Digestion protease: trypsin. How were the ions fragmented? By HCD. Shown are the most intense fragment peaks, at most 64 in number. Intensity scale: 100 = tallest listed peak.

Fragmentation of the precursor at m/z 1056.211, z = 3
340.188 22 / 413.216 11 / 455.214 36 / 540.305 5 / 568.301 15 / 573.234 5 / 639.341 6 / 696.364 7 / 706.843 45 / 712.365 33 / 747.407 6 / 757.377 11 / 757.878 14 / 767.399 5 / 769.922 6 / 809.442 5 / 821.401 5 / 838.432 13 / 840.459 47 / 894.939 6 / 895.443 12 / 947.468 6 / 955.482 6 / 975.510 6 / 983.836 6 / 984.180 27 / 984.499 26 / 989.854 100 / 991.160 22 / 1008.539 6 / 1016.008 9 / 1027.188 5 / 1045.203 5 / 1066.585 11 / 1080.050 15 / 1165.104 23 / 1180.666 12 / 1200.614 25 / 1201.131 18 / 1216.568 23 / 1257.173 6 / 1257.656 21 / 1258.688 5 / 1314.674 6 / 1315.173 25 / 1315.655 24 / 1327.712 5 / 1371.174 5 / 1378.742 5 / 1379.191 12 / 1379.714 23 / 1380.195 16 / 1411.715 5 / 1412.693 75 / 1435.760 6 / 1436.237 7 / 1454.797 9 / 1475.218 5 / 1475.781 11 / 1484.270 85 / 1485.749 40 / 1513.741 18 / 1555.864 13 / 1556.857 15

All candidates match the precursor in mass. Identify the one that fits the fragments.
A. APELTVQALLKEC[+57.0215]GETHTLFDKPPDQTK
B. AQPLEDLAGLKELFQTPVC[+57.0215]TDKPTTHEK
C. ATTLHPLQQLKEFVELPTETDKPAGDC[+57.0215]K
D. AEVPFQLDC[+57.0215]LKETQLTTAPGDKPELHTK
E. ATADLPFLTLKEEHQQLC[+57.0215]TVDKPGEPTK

Answer: B
b and y ions that find a matching peak: 0 for A, 26 for B, 0 for C, 0 for D and 1 for E.

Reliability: 99%
Labelled peaks:
y26^2+ 1484.270
y12 1412.693
y7 840.459
y12^2+ 706.843
internal PLED 455.214
y6 712.365
y21^2+ 1200.614
y11 1315.655
y20^2+ 1165.104
y10 1216.568
internal PLE 340.188
y13 1513.741
y18^2+ 1080.050
internal PLEDL 568.301
y13^2+ 13C 757.878
b8 838.432
b9 895.443
y24^2+ 1379.191
y13^2+ 757.377
y3 413.216
y17^2+ 1016.008
y15^2+ 894.939
y8 955.482
internal PLEDLA 639.341
b10 1008.539
y23^2+ 1314.674
y25^2+ 1435.760
y22^2+ 1257.173
y14^2+ 821.401
internal PVC[+57.0215]TD 573.234
b13 1378.742
b7 767.399